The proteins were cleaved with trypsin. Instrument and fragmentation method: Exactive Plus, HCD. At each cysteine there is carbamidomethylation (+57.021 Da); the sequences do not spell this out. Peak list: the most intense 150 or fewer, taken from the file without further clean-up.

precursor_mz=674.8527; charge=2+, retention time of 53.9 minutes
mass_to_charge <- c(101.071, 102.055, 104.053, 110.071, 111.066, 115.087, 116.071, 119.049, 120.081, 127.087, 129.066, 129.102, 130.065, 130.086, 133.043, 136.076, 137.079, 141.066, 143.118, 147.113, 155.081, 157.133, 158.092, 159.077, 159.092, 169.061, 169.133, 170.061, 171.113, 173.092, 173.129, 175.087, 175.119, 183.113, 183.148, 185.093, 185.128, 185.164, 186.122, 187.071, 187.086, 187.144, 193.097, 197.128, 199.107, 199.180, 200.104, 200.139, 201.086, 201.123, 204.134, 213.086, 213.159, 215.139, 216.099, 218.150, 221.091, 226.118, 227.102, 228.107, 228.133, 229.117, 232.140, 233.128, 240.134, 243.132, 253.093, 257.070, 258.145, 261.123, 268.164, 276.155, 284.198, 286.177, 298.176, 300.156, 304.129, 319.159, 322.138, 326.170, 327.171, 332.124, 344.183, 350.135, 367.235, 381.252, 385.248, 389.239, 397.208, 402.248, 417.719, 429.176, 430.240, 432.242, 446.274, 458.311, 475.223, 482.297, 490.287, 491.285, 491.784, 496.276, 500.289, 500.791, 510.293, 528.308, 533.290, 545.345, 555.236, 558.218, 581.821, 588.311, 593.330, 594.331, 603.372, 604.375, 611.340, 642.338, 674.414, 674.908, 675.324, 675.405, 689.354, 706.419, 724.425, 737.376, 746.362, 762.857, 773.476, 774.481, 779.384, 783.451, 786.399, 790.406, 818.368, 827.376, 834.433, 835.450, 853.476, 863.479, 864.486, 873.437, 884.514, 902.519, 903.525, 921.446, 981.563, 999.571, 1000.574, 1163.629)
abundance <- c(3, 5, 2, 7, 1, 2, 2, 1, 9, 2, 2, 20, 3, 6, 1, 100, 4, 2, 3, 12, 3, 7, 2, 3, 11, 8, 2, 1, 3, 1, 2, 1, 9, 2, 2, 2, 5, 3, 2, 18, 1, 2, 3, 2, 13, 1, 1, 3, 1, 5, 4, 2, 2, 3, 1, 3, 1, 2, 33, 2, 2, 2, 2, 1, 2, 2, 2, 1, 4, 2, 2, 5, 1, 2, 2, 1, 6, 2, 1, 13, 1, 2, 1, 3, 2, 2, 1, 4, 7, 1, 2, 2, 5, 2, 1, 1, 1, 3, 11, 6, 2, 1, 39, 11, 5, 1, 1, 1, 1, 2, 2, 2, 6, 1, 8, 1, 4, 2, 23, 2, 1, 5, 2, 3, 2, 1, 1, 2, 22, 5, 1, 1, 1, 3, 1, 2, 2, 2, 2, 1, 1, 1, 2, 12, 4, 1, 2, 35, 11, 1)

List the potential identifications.
EGYPEVALTLEK - secure

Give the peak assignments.
- 147.113: y1
- 276.155: y2
- 389.239: y3
- 490.287: y4
- 603.372: y5
- 773.476: y7
- 902.519: y8
- 999.571: y9
- 500.289: y9 2+
- 581.821: y10 2+
- 187.071: b2
- 350.135: b3
- 129.102: y1-H2O
- 130.086: y1-NH3
- 258.145: y2-H2O
- 884.514: y8-H2O
- 981.563: y9-H2O
- 169.061: b2-H2O
- 332.124: b3-H2O
- 429.176: b4-H2O
- 558.218: b5-H2O
- 102.055: a1
- 159.077: a2
- 322.138: a3
- 143.118: internal-VA-CO
- 157.133: internal-AL-CO
- 171.113: internal-VA
- 185.128: internal-AL
- 187.144: internal-LT-CO
- 193.097: internal-GY-CO
- 197.128: internal-LT-H2O
- 199.107: internal-PE-CO
- 201.123: internal-EV-CO
- 215.139: internal-LT
- 221.091: internal-GY
- 227.102: internal-PE
- 229.117: internal-EV
- 233.128: internal-YP-CO
- 243.132: internal-LE
- 261.123: internal-YP
- 268.164: internal-ALT-H2O
- 284.198: internal-VAL
- 286.177: internal-ALT
- 300.156: internal-EVA
- 326.170: internal-PEV
- 344.183: internal-TLE
- 397.208: internal-PEVA
- 510.293: internal-PEVAL
- 611.340: internal-PEVALT
- 136.076: immonium Y
- 137.079: immonium Y iso1
- 228.107: internal-PE iso1
- 327.171: internal-PEV iso1
- 500.791: y9 2+ iso1
- 604.375: y5 iso1
- 774.481: y7 iso1
- 903.525: y8 iso1
- 1000.574: y9 iso1